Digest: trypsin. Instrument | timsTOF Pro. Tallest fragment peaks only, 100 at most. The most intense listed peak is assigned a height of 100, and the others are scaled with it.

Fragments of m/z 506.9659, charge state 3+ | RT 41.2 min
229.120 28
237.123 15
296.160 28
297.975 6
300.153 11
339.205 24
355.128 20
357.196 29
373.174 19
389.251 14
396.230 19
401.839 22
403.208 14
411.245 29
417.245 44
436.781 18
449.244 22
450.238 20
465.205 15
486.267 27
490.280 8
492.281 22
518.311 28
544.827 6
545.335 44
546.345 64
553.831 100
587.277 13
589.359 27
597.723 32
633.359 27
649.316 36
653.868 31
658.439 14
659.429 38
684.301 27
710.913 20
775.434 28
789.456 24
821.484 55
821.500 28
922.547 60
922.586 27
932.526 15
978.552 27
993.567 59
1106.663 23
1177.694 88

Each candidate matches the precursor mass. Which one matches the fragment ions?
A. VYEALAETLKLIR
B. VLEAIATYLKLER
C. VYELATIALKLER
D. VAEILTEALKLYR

B, peptide VLEAIATYLKLER. b and y ions matched: 1 for A, 11 for B, 2 for C and 4 for D.

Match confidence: 99%
Annotated peaks: 417.245 -> y3; 545.335 -> y4; 821.484 -> y6; 411.245 -> y6++; 922.547 -> y7; 993.567 -> y8; 1106.663 -> y9; 553.831 -> y9++; 1177.694 -> y10; 589.359 -> y10++; 653.868 -> y11++; 544.827 -> y9-H2O++